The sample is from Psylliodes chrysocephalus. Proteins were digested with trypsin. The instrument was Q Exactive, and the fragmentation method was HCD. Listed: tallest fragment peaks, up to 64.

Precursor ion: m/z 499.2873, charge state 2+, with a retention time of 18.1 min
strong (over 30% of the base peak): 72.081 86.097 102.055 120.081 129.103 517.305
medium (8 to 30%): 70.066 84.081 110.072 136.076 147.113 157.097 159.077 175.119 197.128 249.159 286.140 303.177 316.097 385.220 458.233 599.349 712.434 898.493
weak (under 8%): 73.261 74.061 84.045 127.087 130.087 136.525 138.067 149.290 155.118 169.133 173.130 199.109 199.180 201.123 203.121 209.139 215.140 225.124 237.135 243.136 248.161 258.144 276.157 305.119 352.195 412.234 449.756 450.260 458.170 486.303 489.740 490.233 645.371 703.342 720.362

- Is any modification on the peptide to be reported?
  No, there is none to report.

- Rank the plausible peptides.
  VGEITLHTK
Chance of being right: 0.99

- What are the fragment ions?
  imm V = 72.081, imm T = 74.061, imm E-H2O = 84.045, imm K-NH3 = 84.081, imm L/I = 86.097, imm E = 102.055, imm H = 110.072, a_2+ = 129.103, y_1-NH3+ = 130.087, y_1+ = 147.113, b_2+ = 157.097, internal-IT-H2O = 197.128, internal-IT = 215.140, internal-EI-H2O = 225.124, internal-EI = 243.136, y_2+ = 248.161, a_3+ = 258.144, b_3+ = 286.140, internal-TLH = 352.195, y_3+ = 385.220, y_7-H2O++ = 412.234, y_8++ = 449.756, y_8++ 13C = 450.260, y_5+ = 599.349, y_6+ = 712.434, y_8+ = 898.493

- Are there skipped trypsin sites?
  None present.

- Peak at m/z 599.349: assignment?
  The annotation at m/z 599.349 is y_5+, which stands for the last 5 residues (TLHTK), charge 1+.